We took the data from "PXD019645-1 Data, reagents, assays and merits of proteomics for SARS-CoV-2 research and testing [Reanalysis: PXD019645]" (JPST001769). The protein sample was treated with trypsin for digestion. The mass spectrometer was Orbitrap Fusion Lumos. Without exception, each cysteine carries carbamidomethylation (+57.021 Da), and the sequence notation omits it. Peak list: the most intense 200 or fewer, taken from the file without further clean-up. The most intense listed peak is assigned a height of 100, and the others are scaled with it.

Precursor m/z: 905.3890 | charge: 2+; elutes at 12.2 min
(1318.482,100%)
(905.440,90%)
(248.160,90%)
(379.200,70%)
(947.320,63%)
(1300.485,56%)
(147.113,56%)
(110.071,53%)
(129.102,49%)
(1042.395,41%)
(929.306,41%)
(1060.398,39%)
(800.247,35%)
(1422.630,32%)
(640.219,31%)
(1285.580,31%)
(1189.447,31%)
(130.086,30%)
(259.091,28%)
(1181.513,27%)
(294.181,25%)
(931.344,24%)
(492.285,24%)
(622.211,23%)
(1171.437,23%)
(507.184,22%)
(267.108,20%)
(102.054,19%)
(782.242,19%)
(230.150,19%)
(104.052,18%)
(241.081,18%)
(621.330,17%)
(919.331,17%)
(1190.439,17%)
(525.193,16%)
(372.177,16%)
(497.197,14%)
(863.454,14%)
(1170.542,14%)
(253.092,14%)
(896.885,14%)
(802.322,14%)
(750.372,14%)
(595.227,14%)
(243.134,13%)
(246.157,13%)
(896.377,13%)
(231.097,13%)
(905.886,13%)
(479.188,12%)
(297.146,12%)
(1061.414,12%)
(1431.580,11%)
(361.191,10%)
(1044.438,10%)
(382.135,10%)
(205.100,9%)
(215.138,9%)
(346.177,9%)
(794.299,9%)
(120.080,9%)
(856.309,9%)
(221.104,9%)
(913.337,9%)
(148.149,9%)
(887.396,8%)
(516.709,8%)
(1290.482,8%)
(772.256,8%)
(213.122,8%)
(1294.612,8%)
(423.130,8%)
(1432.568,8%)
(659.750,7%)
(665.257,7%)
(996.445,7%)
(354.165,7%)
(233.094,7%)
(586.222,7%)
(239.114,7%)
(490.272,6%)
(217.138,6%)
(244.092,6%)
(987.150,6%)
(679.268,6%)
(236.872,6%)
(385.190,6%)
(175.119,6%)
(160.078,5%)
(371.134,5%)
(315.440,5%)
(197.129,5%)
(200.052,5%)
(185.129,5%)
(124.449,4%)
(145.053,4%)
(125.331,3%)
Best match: EEEHDCFLEEIMTK
Reliability: 0.99
Other candidates: n/a
Monoisotopic mass: 1808.7597 Da
Precursor error: +2.1 ppm
Explained intensity: 75%
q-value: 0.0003
Precursor neutral mass: 1808.763 Da
Order not shown by the fragments: none
Peak annotations:
* 147.113 = y1
* 248.160 = y2
* 379.200 = y3
* 492.285 = y4
* 621.330 = y5
* 750.372 = y6
* 863.454 = y7
* 1170.542 = y9
* 1285.580 = y10
* 1422.630 = y11
* 259.091 = b2
* 525.193 = b4
* 640.219 = b5
* 800.247 = b6
* 947.320 = b7
* 1060.398 = b8
* 1189.447 = b9
* 595.227 = b9²⁺
* 1318.482 = b10
* 659.750 = b10²⁺
* 1431.580 = b11
* 129.102 = y1-H2O
* 130.086 = y1-NH3
* 230.150 = y2-H2O
* 361.191 = y3-H2O
* 241.081 = b2-H2O
* 507.184 = b4-H2O
* 622.211 = b5-H2O
* 782.242 = b6-H2O
* 929.306 = b7-H2O
* 1042.395 = b8-H2O
* 1171.437 = b9-H2O
* 586.222 = b9-H2O²⁺
* 1300.485 = b10-H2O
* 102.054 = a1
* 231.097 = a2
* 497.197 = a4
* 772.256 = a6
* 919.331 = a7
* 896.377 = prec-H2O²⁺
* 205.100 = internal MT-CO
* 215.138 = internal LE-CO
* 233.094 = internal MT
* 239.114 = internal EH-CO
* 243.134 = internal LE
* 253.092 = internal HD
* 267.108 = internal EH
* 346.177 = internal IMT
* 354.165 = internal LEE-H2O
* 372.177 = internal LEE
* 382.135 = internal EHD
* 423.130 = internal DCF
* 104.052 = immonium M
* 110.071 = immonium H
* 120.080 = immonium F
* 896.885 = prec-H2O²⁺+i